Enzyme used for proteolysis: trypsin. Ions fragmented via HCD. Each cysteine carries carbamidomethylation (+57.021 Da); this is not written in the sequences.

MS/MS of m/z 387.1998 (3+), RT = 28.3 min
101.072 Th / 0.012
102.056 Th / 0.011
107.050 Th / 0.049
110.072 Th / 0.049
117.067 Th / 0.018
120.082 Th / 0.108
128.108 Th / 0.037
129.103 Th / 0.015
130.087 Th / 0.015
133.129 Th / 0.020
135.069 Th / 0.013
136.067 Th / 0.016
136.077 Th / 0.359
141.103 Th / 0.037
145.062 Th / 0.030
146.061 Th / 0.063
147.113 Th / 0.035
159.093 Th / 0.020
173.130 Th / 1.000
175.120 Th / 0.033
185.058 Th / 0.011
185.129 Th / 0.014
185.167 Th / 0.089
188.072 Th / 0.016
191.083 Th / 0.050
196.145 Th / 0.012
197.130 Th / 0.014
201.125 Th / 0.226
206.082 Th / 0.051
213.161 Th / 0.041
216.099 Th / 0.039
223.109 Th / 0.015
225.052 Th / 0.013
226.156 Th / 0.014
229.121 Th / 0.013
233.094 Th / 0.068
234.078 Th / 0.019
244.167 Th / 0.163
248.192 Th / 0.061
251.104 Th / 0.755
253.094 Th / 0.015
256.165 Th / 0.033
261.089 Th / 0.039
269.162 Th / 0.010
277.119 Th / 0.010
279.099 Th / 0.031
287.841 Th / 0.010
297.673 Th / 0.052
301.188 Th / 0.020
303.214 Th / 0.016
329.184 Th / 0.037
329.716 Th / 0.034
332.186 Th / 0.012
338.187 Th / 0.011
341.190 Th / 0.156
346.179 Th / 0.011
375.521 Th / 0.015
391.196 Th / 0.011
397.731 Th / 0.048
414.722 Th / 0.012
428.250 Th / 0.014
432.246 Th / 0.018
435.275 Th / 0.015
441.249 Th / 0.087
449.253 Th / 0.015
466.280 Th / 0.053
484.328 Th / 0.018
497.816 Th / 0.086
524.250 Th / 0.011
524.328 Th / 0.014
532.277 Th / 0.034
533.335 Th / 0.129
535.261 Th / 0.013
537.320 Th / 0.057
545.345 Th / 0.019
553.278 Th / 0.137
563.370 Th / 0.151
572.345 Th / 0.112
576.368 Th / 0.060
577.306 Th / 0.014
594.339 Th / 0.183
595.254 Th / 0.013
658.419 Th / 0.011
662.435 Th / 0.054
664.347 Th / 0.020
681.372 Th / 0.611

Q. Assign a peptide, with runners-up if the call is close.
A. DYSLSGAYRK 99%

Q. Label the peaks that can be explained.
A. y1 = 147.113, y2 = 303.214, y3 = 466.280, y4 = 537.320, y4^2+ = 269.162, y5 = 594.339, y5^2+ = 297.673, y6 = 681.372, y6^2+ = 341.190, y7^2+ = 397.731, y8^2+ = 441.249, b2 = 279.099, y1-H2O = 129.103, y1-NH3 = 130.087, y3-NH3 = 449.253, y6-NH3 = 664.347, y6-H2O^2+ = 332.186, y8-H2O^2+ = 432.246, b2-H2O = 261.089, a2 = 251.104, internal-SG-CO = 117.067, internal-SG = 145.062, internal-SL-CO = 173.130, internal-SL = 201.125, internal-SGA = 216.099, internal-LSGA = 329.184, immonium Y = 136.077

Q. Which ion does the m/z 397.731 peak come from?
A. The m/z 397.731 peak is y7^2+, meaning the last 7 residues (LSGAYRK), charge 2+.

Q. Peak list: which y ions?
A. y1, y2, y3, y4, y5, y6, y7 and y8.

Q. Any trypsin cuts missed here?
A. Total missed: 1 (after R9).

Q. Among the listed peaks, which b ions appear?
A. b2.